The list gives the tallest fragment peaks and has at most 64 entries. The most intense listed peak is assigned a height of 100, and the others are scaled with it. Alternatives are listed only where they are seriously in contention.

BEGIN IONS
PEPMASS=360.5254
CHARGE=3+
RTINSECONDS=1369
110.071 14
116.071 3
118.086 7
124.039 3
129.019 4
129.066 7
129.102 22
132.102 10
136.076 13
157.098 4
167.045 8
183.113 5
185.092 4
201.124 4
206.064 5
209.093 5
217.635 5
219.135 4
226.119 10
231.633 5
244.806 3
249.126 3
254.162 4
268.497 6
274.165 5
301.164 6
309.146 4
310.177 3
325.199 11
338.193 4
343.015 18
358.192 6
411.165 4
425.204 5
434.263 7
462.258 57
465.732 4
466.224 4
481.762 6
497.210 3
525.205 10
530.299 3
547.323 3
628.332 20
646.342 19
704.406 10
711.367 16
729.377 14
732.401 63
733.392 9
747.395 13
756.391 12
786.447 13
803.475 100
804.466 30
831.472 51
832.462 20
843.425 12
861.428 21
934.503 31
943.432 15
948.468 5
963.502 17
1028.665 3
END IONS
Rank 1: APRHPSTNSL (confidence 99%)
Modifications: none
Molecular formula: C45H74N16O15
Calculated monoisotopic mass: 1078.5520 Da
Error: +2.2 ppm
Intensity explained: 27%
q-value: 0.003
From protein: NADH dehydrogenase [ubiquinone] 1 alpha subcomplex assembly factor 4 (NDUFAF4, Q9P032)
Measured neutral mass: 1078.554 Da
Order not fixed by the main ion series: A1-R3, P5-S6
Annotation:
mz,ion
462.26,b4+
861.43,b8+
628.33,b6-H2O+
646.34,b6+
729.38,b7-H2O+
110.07,H immonium
747.40,b7+
843.43,b8-H2O+
325.20,b3+
132.10,y1+
434.26,a4+
948.47,b9+
231.63,b4++
201.12,y2-H2O+
465.73,b9-H2O++
219.14,y2+
466.22,b9-NH3++

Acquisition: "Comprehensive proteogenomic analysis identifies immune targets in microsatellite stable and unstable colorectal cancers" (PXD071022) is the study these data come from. The material is from Homo sapiens. There was no protease digestion in this experiment. Acquisition instrument: Orbitrap Ascend.